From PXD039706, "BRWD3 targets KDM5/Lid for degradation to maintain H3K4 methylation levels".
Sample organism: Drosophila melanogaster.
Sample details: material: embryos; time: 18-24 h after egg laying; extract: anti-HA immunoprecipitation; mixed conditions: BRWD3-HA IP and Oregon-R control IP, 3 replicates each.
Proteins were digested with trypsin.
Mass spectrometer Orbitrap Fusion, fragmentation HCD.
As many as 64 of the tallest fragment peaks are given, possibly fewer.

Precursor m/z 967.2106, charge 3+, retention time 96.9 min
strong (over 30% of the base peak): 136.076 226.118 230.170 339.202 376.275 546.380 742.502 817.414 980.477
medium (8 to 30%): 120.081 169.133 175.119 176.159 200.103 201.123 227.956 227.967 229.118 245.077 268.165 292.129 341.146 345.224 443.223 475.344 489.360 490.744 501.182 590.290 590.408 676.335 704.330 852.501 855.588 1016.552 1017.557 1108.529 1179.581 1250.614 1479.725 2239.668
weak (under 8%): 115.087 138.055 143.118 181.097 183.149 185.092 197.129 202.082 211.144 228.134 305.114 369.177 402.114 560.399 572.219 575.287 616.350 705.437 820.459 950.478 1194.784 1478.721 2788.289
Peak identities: 136.076: imm. Y | 169.133: internal-PV-CO | 183.149: internal-LP-CO | 197.129: internal-PV | 200.103: internal-QA | 201.123: internal-ID-CO | 211.144: internal-LP | 226.118: internal-PQ | 229.118: internal-ID | 230.170: tag ion | 268.165: internal-PVA | 292.129: internal-YQ | 339.202: internal-PQL | 341.146: internal-DPQ | 376.275: y1+ | 475.344: y2+ | 546.380: y3+ | 575.287: b3+ | 676.335: a4+ | 704.330: b4+ | 742.502: y5+ | 817.414: b5+ | 855.588: y6+ | 980.477: b6+ | 1108.529: b7+ | 1179.581: b8+ | 1250.614: b9+ | 1478.721: b11+ | 1479.725: b11+ M+1
Proposed sequence: (tmt)-ESEELYQAAIDIDPQLLPVAVK(tmt)
Assignment confidence: firm
Modifications: a TMT 6/10/11-plex tag on the N-terminus and a TMT 6/10/11-plex tag on K22 | Chemical formula: C126[13C]8H217N27[15N]2O41 | Calculated mass: 2898.5996 Da | Bond coverage: 13 of 21 | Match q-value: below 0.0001 | Protein: Large ribosomal subunit protein mL40 (mRpL40, Q9VGP7) | Protein's organism: Drosophila melanogaster | Observed mass: 2898.610 Da | Order not shown by the fragments: E1-E3, I10-D11, I12-L16, P18-V19